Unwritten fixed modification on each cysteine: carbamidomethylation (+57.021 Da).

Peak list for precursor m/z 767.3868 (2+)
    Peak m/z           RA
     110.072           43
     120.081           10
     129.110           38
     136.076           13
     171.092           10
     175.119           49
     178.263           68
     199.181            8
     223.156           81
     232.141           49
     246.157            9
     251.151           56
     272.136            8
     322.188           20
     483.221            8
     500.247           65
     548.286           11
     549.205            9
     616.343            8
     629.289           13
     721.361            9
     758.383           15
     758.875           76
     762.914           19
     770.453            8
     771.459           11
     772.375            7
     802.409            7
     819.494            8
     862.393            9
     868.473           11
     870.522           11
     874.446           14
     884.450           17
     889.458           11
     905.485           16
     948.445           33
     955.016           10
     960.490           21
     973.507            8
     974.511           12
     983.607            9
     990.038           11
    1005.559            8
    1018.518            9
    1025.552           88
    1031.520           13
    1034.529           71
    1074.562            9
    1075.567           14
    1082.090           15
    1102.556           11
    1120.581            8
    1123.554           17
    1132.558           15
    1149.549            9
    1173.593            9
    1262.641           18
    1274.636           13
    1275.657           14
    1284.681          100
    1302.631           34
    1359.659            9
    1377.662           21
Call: RDLDEALAFAAEGR
Reliability: confident
Other candidates: none found
Modifications: none
Chemical formula: C65H104N20O23
Calculated monoisotopic mass: 1532.7583 Da
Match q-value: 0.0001
Protein: alcohol dehydrogenase (adhA2, Q2K1F3)
Protein's organism: Rhizobium etli
Measured neutral mass: 1532.759 Da
Stretches of unproven order: A6-L7
Ion assignments: 175.119 y1; 232.141 y2; 721.361 y7; 905.485 y9; 1034.529 y10; 1149.549 y11; 1262.641 y12; 1377.662 y13; 272.136 b2; 500.247 b4; 629.289 b5; 884.450 b8; 1031.520 b9; 1102.556 b10; 1173.593 b11; 1302.631 b12; 1359.659 b13; 483.221 b4-NH3; 1074.562 a10; 1274.636 a12; 758.383 precursor-H2O 2+; 758.875 precursor-NH3 2+; 120.081 immonium F

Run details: Species: Rhizobium etli CFN 42. Conditions of this sample: strain: CFN42; material: free-living cells; setting: free-living culture; time: 6 h growth; medium: minimal medium with ammonium chloride and succinate. enzyme=trypsin. Acquisition: HCD on LTQ.